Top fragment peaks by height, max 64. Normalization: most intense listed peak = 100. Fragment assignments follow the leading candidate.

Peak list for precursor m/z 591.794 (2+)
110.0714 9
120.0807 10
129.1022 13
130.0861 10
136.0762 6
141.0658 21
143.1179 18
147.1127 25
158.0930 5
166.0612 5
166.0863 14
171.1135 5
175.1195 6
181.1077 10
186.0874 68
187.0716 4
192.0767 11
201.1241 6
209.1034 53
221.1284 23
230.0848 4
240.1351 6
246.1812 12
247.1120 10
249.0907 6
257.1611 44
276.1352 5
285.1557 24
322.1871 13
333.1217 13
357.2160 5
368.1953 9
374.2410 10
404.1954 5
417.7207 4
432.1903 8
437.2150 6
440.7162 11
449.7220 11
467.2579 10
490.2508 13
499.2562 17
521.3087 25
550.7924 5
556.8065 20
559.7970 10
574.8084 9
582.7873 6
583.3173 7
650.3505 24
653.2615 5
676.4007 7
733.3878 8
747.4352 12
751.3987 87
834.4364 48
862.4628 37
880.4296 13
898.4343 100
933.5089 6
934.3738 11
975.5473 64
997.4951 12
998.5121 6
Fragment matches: 147.1127: y1, 246.1812: y2, 374.2410: y3, 521.3087: y4, 650.3505: y5, 751.3987: y6, 898.4343: y7, 449.7220: y7^2+, 997.4951: y8, 499.2562: y8^2+, 186.0874: b3, 285.1557: b4, 432.1903: b5, 129.1022: y1-H2O, 130.0861: y1-NH3, 357.2160: y3-NH3, 733.3878: y6-H2O, 834.4364: y7-CH4SO, 880.4296: y7-H2O, 417.7207: y7-CH4SO^2+, 440.7162: y7-H2O^2+, 933.5089: y8-CH4SO, 467.2579: y8-CH4SO^2+, 490.2508: y8-H2O^2+, 368.1953: b5-CH4SO, 158.0930: a3, 257.1611: a4, 404.1954: a5, 559.7970: parent-CH4SO^2+, 582.7873: parent-H2O^2+, 143.1179: int. AV-CO, 171.1135: int. AV, 247.1120: int. VM[+15.9949], 249.0907: int. M[+15.9949]T, 276.1352: int. FQ, 120.0807: Imm-F
Peptide candidates:
- GGAVM[+15.9949]TEFQVK (prob. 0.99)
PTMs: oxidation on M5; Molecular formula: C51H83N13O17S; Calculated monoisotopic mass: 1181.5751 Da; Cleavages seen: 8 of 10; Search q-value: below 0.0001; Neutral mass: 1181.573 Da; Residues the ladder does not order: G1-A3

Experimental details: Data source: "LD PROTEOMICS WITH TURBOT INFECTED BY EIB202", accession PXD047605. Sample from Scophthalmus maximus. Recorded for this sample: material: liver lipid droplets; time: 48 hours post-injection; treatment: PBS injection (control). Protease for the digest: trypsin. The fragmentation method was HCD, and the measurements were made on Q Exactive HF.